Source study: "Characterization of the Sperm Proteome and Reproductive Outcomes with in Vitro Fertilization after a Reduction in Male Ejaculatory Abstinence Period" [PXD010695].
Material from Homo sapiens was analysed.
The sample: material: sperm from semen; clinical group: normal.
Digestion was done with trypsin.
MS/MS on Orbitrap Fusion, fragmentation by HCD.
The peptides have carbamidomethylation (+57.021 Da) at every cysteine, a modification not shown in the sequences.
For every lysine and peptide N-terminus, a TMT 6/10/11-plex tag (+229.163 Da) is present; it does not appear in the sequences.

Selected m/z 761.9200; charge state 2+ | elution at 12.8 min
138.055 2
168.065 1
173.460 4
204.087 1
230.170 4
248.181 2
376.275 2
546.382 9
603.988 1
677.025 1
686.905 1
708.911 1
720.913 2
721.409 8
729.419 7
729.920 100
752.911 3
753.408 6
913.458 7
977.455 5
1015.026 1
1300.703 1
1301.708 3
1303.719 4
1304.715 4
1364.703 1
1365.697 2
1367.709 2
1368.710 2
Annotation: none made
Interpretation: no reliable match
Neutral mass: 1521.825 Da